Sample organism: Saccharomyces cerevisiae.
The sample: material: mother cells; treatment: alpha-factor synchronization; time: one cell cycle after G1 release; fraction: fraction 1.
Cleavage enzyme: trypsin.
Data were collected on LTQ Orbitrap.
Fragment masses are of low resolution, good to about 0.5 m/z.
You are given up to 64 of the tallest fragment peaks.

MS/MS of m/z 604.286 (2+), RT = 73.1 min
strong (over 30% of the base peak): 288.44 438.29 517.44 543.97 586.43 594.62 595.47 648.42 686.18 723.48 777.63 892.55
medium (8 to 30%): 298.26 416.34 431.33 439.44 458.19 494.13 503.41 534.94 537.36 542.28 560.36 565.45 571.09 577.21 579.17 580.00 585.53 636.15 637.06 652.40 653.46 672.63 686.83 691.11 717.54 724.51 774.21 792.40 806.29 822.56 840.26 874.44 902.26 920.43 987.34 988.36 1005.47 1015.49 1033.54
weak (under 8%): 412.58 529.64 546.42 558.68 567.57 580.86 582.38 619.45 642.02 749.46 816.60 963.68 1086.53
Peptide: DSLDEMTQLR
Certainty: very strong
Mods: none
Monoisotopic mass: 1206.5551 Da
Explained intensity: 37%
What each peak is: {"y2": 288.44, "b3-18": 298.26, "y3": 416.34, "b4": 431.33, "y8^2": 503.41, "y4": 517.44, "b5-18": 542.28, "b5": 560.36, "p-18^2": 595.47, "y5": 648.42, "y6": 777.63, "b7": 792.40, "y7": 892.55, "b8": 920.43, "y8 or a9": 1005.47, "b9-18": 1015.49, "b9": 1033.54}